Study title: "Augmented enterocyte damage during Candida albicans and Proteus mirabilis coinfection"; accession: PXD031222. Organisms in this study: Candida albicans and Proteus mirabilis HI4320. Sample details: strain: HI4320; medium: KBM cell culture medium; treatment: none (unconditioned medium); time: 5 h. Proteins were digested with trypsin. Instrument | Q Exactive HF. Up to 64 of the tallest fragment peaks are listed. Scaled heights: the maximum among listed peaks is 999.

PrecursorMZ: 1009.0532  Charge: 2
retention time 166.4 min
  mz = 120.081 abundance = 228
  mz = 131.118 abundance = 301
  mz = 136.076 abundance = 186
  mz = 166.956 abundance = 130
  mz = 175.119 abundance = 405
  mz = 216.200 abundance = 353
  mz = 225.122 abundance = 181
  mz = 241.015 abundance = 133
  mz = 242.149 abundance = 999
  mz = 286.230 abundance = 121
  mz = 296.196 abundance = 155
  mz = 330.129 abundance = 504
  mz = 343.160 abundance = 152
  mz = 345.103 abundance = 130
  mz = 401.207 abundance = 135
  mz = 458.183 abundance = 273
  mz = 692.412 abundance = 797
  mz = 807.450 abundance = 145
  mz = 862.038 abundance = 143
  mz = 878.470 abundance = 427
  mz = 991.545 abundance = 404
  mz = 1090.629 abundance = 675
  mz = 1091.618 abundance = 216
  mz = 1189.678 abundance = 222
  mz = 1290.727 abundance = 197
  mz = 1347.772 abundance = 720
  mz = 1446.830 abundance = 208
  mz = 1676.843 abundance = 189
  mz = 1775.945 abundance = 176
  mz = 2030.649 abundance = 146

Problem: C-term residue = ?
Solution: R, that is, arginine.

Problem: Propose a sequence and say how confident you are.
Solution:
1. IQVDDVGTVVLADTVGFIR [secure]

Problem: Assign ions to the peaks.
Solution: 175.12 y1, 692.41 y6, 807.45 y7, 878.47 y8, 991.55 y9, 1090.63 y10, 1189.68 y11, 1290.73 y12, 1347.77 y13, 1446.83 y14, 1775.95 y17, 242.15 b2, 225.12 b2-NH3, 330.13 int. VDD, 343.16 int. QVD, 120.08 immonium F

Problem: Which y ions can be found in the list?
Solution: y1, y6, y7, y8, y9, y10, y11, y12, y13, y14 and y17.